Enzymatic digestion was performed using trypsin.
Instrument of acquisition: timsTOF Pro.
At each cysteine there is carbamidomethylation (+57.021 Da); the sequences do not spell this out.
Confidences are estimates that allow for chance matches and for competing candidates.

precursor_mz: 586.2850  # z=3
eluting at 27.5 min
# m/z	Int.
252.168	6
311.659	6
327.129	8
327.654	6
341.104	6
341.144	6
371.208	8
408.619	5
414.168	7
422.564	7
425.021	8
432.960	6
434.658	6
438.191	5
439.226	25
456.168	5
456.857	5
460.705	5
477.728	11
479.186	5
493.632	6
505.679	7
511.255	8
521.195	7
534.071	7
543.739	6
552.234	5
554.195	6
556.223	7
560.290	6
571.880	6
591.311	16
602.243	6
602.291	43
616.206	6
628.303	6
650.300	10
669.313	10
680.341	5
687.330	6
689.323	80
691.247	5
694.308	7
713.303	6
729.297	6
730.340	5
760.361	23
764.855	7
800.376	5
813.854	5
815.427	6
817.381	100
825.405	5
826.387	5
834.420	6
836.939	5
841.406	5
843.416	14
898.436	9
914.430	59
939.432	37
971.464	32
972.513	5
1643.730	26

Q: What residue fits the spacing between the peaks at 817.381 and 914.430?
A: A gap of 97.049 fits proline (P), residue mass 97.053.

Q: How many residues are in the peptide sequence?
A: 16 amino acid residues.

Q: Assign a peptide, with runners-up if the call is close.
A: LKQDDSVGPGASYTYR
Match confidence: 99%

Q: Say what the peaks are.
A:
* 439.226 = y3
* 602.291 = y4
* 669.313 = b6-18
* 687.330 = b6
* 689.323 = y5
* 694.308 = y13^2+
* 760.361 = y6
* 815.427 = a8
* 817.381 = y7
* 825.405 = b8-18
* 826.387 = b8-17
* 843.416 = b8
* 914.430 = y8
* 971.464 = y9

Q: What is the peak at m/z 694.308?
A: m/z: 694.308 | Ion: y13^2+ | Description: the last 13 residues (DDSVGPGASYTYR), charge 2+